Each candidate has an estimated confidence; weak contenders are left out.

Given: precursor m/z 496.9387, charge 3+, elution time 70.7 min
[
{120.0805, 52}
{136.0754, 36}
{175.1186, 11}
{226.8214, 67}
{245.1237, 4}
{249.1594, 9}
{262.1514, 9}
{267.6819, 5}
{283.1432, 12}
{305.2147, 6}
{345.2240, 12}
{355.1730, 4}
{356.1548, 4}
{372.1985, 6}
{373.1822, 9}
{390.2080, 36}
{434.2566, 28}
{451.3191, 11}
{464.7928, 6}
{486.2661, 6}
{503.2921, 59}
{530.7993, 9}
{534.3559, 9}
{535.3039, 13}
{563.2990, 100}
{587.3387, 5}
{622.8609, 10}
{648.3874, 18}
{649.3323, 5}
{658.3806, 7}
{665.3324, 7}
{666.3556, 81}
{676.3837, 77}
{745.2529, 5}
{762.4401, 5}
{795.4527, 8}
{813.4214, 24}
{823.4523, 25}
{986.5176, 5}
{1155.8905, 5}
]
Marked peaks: b(2) 563.2990, y(5) 666.3556, b(3) 676.3837, y(4) 503.2921, imm F 120.0805, imm Y 136.0754, y(3) 390.2080, b(1) 434.2566, b(4) 823.4523, y(6) 813.4214, a(3) 648.3874, a(2) 535.3039, y(1) 175.1186, y(3)-NH3 373.1822, y(2) 262.1514, a(4) 795.4527, intact tag 305.2147, y(3)-H2O 372.1985, y(4)-NH3 486.2661, y(5)-NH3 649.3323, b(5) 986.5176, y(2)-NH3 245.1237
Putative IDs:
  [TMTpro]-EELFYLQSR (prob. 90%)
  [TMTpro]-EEIFYLQSR (prob. 5%)
These differ only by I and L, which have the same mass.
Formula: C62[13C]7H106N14[15N]2O20
Mass error: -0.1 ppm
Share of listed intensity explained: 76%
Bonds covered: 8 of 8
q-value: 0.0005
Source protein: Transport protein involved in the [Fe-S] cluster assembly (sufD, Q6MRA4)
Residues: 364-372
Taxon: Bdellovibrio bacteriovorus
Observed mass: 1487.794 Da
Order not fixed by the main ion series: none

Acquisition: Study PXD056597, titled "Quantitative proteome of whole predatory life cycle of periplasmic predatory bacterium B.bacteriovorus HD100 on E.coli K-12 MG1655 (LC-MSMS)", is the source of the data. The sample under study is from Bdellovibrio bacteriovorus HD100. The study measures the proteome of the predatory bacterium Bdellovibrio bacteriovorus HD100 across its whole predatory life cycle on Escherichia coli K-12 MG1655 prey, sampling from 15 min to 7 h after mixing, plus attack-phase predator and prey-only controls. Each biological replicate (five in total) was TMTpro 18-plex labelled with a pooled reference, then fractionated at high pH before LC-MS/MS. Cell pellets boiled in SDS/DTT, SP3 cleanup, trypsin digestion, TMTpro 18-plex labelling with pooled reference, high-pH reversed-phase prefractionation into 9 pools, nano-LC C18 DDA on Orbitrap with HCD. Recorded for this sample: strain: HD100 and K-12 MG1655; material: cell pellet; genotype: wild type; medium: Ca/HEPES buffer. Protein digestion was performed with trypsin. Mass spectrometer used: Orbitrap Fusion Lumos.